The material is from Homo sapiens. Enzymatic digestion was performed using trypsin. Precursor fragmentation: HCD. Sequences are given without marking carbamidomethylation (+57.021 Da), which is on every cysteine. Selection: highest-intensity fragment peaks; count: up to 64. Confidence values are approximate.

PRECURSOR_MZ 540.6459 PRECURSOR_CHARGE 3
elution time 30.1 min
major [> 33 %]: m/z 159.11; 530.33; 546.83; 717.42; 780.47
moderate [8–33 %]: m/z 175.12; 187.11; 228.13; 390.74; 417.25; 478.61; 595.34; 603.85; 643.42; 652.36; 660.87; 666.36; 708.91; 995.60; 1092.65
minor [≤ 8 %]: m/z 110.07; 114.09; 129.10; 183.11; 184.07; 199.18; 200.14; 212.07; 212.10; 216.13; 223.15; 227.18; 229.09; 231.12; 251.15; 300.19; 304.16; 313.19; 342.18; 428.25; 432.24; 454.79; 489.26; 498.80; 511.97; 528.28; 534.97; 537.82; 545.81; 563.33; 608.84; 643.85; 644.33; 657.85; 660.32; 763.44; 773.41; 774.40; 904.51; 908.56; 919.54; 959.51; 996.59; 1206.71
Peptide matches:
1. SVLNNPSKHIIIER (near certain, 99%)
Monoisotopic mass: 1618.9155 Da
Bonds covered: 12 of 13
Source protein: Voltage-dependent L-type calcium channel subunit beta-1 (CACNB1, Q02641)
Protein positions: 279-292
Protein's organism: Homo sapiens
Measured neutral mass: 1618.916 Da
Ion assignments:
| m/z | ion |
|---|---|
| 110.07 | imm(H) |
| 159.11 | a2 |
| 175.12 | y1 |
| 187.11 | b2 |
| 199.18 | internal II-CO |
| 200.14 | internal LN-CO |
| 212.10 | internal NP |
| 216.13 | internal SK |
| 223.15 | internal HI-CO |
| 227.18 | internal II |
| 228.13 | internal LN |
| 229.09 | internal NN |
| 251.15 | internal HI |
| 300.19 | b3 |
| 304.16 | y2 |
| 313.19 | internal PSK |
| 342.18 | internal LNN |
| 390.74 | y6²⁺ |
| 417.25 | y3 |
| 454.79 | y7²⁺ |
| 478.61 | y12³⁺ |
| 489.26 | b9²⁺ |
| 528.28 | b5 |
| 530.33 | y4 |
| 534.97 | p-NH3³⁺ |
| 537.82 | y9-H2O²⁺ |
| 545.81 | b10²⁺ |
| 546.83 | y9²⁺ |
| 563.33 | internal PSKHI |
| 595.34 | y10-NH3²⁺ |
| 603.85 | y10²⁺ |
| 643.42 | y5 |
| 652.36 | y11-NH3²⁺ |
| 660.87 | y11²⁺ |
| 708.91 | y12-NH3²⁺ |
| 717.42 | y12²⁺ |
| 780.47 | y6 |
| 908.56 | y7 |
| 959.51 | b9-H2O |
| 995.60 | y8 |
| 1092.65 | y9 |